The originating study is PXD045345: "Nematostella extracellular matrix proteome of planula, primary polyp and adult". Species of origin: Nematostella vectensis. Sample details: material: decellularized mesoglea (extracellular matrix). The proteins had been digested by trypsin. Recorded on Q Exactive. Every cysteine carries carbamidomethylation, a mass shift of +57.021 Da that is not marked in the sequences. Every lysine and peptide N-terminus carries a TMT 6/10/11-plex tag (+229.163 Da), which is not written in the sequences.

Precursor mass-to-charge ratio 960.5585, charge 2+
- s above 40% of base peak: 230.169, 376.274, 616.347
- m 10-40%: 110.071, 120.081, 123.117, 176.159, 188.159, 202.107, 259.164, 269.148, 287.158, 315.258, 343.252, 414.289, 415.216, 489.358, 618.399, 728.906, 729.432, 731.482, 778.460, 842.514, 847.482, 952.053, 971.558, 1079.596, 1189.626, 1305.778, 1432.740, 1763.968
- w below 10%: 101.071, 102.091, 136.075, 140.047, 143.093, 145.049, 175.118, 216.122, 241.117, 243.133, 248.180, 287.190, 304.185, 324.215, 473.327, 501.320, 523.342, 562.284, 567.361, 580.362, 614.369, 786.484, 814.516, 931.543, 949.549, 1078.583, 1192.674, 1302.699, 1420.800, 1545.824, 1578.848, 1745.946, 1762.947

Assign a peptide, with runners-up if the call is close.
1) LASDLLEW[+31.9898]IEIK, 0.90

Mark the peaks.
376.274 y1
489.358 y2
618.399 y3
731.482 y4
949.549 y5
1078.583 y6
343.252 b1
414.289 b2
501.320 b3
616.347 b4
729.432 b5
842.514 b6
971.558 b7
1189.626 b8
1302.699 b9
931.543 y5-H2O
315.258 a1
473.327 a3
814.516 a6
243.133 internal LE
230.169 cleaved tag

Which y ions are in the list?
y1, y2, y3, y4, y5 and y6.

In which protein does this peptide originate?
Spectrin beta chain (NEMVEDRAFT_v1g165235, A7S1C0), residues 279 to 290.

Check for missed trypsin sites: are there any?
None present.